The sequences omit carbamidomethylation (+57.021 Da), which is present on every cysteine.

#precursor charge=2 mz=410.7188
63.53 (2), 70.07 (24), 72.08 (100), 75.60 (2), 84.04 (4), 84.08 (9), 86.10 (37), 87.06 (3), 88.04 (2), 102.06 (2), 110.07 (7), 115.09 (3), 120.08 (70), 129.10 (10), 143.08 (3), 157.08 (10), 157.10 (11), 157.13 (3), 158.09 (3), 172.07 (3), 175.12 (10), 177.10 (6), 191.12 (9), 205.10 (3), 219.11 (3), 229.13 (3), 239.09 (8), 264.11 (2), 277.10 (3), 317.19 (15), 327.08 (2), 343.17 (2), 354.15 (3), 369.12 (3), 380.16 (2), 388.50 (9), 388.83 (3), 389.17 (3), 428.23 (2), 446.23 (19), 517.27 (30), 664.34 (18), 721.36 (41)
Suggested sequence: VGAFGVDR
Chance of being right: 90%
Modifications: none
Molecular formula: C36H57N11O11
Monoisotopic mass: 819.4239 Da
Precursor error: -1.0 ppm
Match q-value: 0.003
Order taken from the database: A3-F4, G5-D7
Marked peaks: 72.08 (imm(V)), 88.04 (imm(D)), 120.08 (imm(F)), 129.10 (a2), 157.10 (b2), 158.09 (y1-NH3), 175.12 (y1), 177.10 (FG-CO internal), 191.12 (AF-CO internal), 205.10 (FG internal), 219.11 (AF internal), 428.23 (y4-H2O), 446.23 (y4), 664.34 (y6), 721.36 (y7)

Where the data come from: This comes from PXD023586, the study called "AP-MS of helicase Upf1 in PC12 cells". organism=Rattus norvegicus. Affinity purification mass spectrometry identified proteins co-immunoprecipitating with the RNA helicase Upf1 in rat PC12 cells, to find partners with endonuclease activity involved in 3' UTR cleavage of axonal transcripts. Each run holds a Upf1 IP (heavy 18O) mixed with a control IgG IP (light 16O). Cells were naive or NGF-differentiated, with three biological IP replicates and two injections each. Sample details: strain: PC12; material: cells; treatment: none (naive); extract: immunoprecipitate, on-bead tryptic digest; mixed pair: Upf1 IP (heavy 18O) and IgG control IP (light 16O). Cleavage enzyme: trypsin. Fragmentation: HCD; instrument: Q Exactive.